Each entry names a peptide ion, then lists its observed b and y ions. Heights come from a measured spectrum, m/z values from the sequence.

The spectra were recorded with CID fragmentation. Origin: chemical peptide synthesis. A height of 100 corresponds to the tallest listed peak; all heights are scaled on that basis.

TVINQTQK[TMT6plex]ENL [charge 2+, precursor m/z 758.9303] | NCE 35
```
    314.207:5 (b3)
    375.187:5 (y3)
    428.250:6 (b4)
    545.309:9 (y7 2+)
    556.309:12 (b5)
    571.840:14 (b8 2+)
    602.330:57 (y8 2+)
    636.361:34 (b9 2+)
    657.357:17 (b6)
    658.872:100 (y9 2+)
    693.383:92 (b10 2+)
    708.406:3 (y10 2+)
    732.445:62 (y4)
    785.415:6 (b7)
    860.504:28 (y5)
    961.552:49 (y6)
    1089.610:11 (y7)
    1142.673:26 (b8)
    1203.653:23 (y8)
    1271.716:11 (b9)
    1316.737:2 (y9)
```

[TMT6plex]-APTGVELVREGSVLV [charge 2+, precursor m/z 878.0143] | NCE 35
```
    301.207:34 (b1)
    398.260:1 (b2)
    499.308:6 (b3)
    556.329:8 (b4)
    576.851:8 (b9 2+)
    603.335:2 (y6)
    628.864:4 (y12 2+)
    641.372:12 (b10 2+)
    655.398:14 (b5)
    669.883:6 (b11 2+)
    679.388:2 (y13 2+)
    713.399:22 (b12 2+)
    727.914:7 (y14 2+)
    759.436:13 (y7)
    762.933:61 (b13 2+)
    784.440:29 (b6)
    819.475:100 (b14 2+)
    858.504:9 (y8)
    897.524:14 (b7)
    971.588:19 (y9)
    996.593:18 (b8)
    1100.631:12 (y10)
    1152.694:2 (b9)
    1199.699:4 (y11)
    1256.721:9 (y12)
    1338.758:5 (b11)
    1357.769:4 (y13)
    1425.790:1 (b12)
    1454.821:91 (y14)
    1524.858:2 (b13)
```

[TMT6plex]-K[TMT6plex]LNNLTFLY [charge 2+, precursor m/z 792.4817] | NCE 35
```
    464.803:9 (b4 2+)
    521.345:18 (b5 2+)
    571.869:54 (b6 2+)
    587.428:3 (b1)
    645.403:100 (b7 2+)
    700.512:2 (b2)
    701.945:69 (b8 2+)
    770.408:2 (y6)
    814.555:2 (b3)
    928.598:2 (b4)
    1041.682:5 (b5)
    1142.730:5 (b6)
    1289.798:2 (b7)
```

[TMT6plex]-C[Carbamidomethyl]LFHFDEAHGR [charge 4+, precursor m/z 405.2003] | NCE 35
```
    175.119:4 (y1)
    185.103:30 (y3 2+)
    220.622:47 (y4 2+)
    232.140:35 (y2)
    277.796:2 (y7 3+)
    285.143:13 (y5 2+)
    323.483:21 (y8 3+)
    342.657:7 (y6 2+)
    369.199:34 (y3)
    372.505:6 (y9 3+)
    390.201:13 (b1)
    394.210:27 (b4 2+)
    416.191:27 (y7 2+)
    440.236:9 (y4)
    462.887:11 (b9 3+)
    467.744:9 (b5 2+)
    481.894:2 (b10 3+)
    484.720:56 (y8 2+)
    503.285:32 (b2)
    525.257:57 (b6 2+)
    558.255:4 (y9 2+)
    569.279:7 (y5)
    589.779:100 (b7 2+)
    614.797:2 (y10 2+)
    625.297:24 (b8 2+)
    650.353:25 (b3)
    684.306:7 (y6)
    787.412:3 (b4)
    831.374:4 (y7)
```

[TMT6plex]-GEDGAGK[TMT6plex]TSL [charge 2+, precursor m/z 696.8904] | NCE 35
```
    287.192:2 (b1)
    416.234:8 (b2)
    489.277:2 (y8 2+)
    531.261:100 (b3)
    537.303:13 (b7 2+)
    553.798:4 (y9 2+)
    587.827:8 (b8 2+)
    588.283:7 (b4)
    631.343:43 (b9 2+)
    659.320:6 (b5)
    677.440:4 (y4)
    716.341:1 (b6)
    734.461:6 (y5)
    805.498:2 (y6)
    862.520:96 (y7)
    977.547:7 (y8)
    1106.589:2 (y9)
```